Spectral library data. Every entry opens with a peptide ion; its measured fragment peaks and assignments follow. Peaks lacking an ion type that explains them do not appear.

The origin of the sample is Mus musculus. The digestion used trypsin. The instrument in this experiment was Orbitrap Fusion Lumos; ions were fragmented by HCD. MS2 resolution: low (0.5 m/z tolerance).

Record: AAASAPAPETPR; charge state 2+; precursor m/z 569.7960
115.12 61 a_2
143.07 151 b_2
175.14 65 y_1
214.18 88 b_3
255.19 32 y_2-NH3
272.20 33 y_2
283.14 291 b_4-H2O
301.19 97 b_4
344.24 35 a_5
354.17 78 b_5-H2O
372.22 47 b_5
373.24 46 y_3
384.26 105 y_7 2+
534.28 30 y_11 2+
599.34 182 y_5
600.33 46 y_5 M+1
670.31 64 y_6
671.36 24 y_6 M+1
750.36 26 y_7-NH3
767.43 999 y_7
768.41 316 y_7 M+1
838.47 105 y_8
925.48 102 y_9
926.47 39 y_9 M+1
996.51 34 y_10
Confidence: firm, 99%

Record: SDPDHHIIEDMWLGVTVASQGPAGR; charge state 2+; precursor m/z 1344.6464
175.13 162 y_1 or a_2
400.25 183 y_4
457.24 391 y_5
524.21 344 a_5
552.25 508 b_5
585.23 189 y_6
661.26 478 a_6
671.30 208 b_6-H2O
672.36 321 y_7
689.33 926 b_6
690.27 225 b_6 M+1
743.40 395 y_8
774.35 198 a_7
802.34 693 b_7
803.36 211 b_7 M+1
842.42 182 y_9
915.41 350 b_8
943.53 520 y_10
944.54 236 y_10 M+1
1044.52 165 b_9
1069.34 337 y_20 2+
1099.58 915 y_12
1100.64 438 y_12 M+1
1137.98 999 y_21 2+
1159.48 310 b_10
1160.52 162 b_10 M+1
1212.67 536 y_13
1213.67 308 y_13 M+1
1398.74 467 y_14
1399.80 267 y_14 M+1
1529.85 554 y_15
1530.86 600 y_15 M+1
1644.87 340 y_16
1645.87 336 y_16 M+1
1646.76 138 b_14
1773.88 414 y_17
1774.84 510 y_17 M+1
1886.99 754 y_18
1887.96 921 y_18 M+1
1999.94 251 y_19 or b_18-NH3
Confidence: firm, 99%

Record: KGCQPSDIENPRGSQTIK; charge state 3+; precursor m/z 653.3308
361.15 217 y_3
417.27 113 b_4
585.19 108 b_11 2+
622.02 357 y_11 2+
647.69 505 precursor-H2O 3+
716.31 292 b_7
717.29 153 b_7 M+1
723.22 141 y_13 2+
735.62 109 b_14 2+
771.59 999 y_14 2+
799.49 314 b_15 2+
835.76 387 y_15 2+
841.18 334 b_16-H2O 2+
850.11 612 b_16 2+
886.92 230 y_16 2+
906.69 299 b_17 2+ or y_17-H2O 2+
915.68 496 y_17 2+
Confidence: firm, 99%

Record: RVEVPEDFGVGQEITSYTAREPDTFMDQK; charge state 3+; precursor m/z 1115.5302
257.27 289 y_2-H2O
258.20 561 y_2-NH3
275.21 337 y_2
385.25 184 b_3
390.18 160 y_3
484.35 417 b_4
485.29 92 b_4 M+1
515.42 165 b_9 2+
521.22 127 y_4
668.31 106 y_5
710.42 182 b_6
721.89 125 b_13 2+
769.38 166 y_6
770.32 91 y_6 M+1
808.38 81 b_7-NH3
825.42 817 b_7
826.41 330 b_7 M+1
972.44 168 b_8
981.47 100 y_8
1029.53 349 b_9
1030.50 189 b_9 M+1
1100.63 148 a_10 or y_19-NH3 2+
1118.15 174 b_20 2+
1128.60 236 b_10
1129.59 138 b_10 M+1
1182.88 130 b_21 2+
1185.62 136 b_11
1186.62 111 b_11 M+1
1266.64 80 y_10
1288.94 701 b_23 2+
1313.63 90 b_12
1442.73 180 b_13
1443.73 140 b_13 M+1
1478.62 163 b_26 2+
1536.12 999 b_27 2+
1600.10 141 b_28 2+
1688.80 79 y_14
1789.86 92 y_15
1790.84 82 y_15 M+1
Confidence: firm, 99%

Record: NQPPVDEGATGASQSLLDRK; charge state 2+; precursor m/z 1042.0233
226.08 56 b_2-NH3
243.11 76 b_2
303.25 62 y_2
312.16 29 a_3
322.20 16 b_3-H2O
340.16 29 b_3
409.21 83 a_4
418.28 20 y_3
531.30 29 y_4
731.43 17 y_6
872.73 115 y_17 2+
912.28 115 y_18-H2O 2+
921.31 999 y_18 2+
946.52 28 y_8
1074.66 50 y_10
1075.62 31 y_10 M+1
1175.60 63 y_11
1176.58 37 y_11 M+1
1246.75 21 y_12
1303.72 59 y_13
1304.70 55 y_13 M+1
1432.79 53 y_14
1433.76 40 y_14 M+1
1547.83 54 y_15
1548.81 42 y_15 M+1
1647.84 15 b_17-H2O
1743.94 51 y_17
1840.97 47 y_18
Confidence: firm, 99%

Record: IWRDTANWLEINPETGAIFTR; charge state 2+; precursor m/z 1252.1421
175.23 764 y_1
300.26 215 b_2
406.17 229 y_3-NH3
439.19 236 b_3-NH3
456.28 646 b_3
571.35 903 b_4
572.25 251 b_4 M+1
664.30 258 y_6
672.38 264 b_5
765.46 821 y_7
766.38 332 y_7 M+1
857.48 331 b_7
991.54 999 y_9
992.55 398 y_9 M+1
1043.47 298 b_8
1105.59 627 y_10
1106.50 471 y_10 M+1
1156.59 335 b_9
1195.85 248 y_20 2+
1218.62 438 y_11
1243.08 579 precursor-H2O 2+
1285.63 558 b_10
1286.58 469 b_10 M+1
1347.75 348 y_12
1398.68 295 b_11
1460.76 302 y_13
1461.93 316 y_13 M+1
1512.77 565 b_12
1513.77 478 b_12 M+1
1738.88 250 b_14
1743.91 234 y_15-NH3
1760.93 291 y_15
1932.99 244 y_17
Confidence: firm, 99%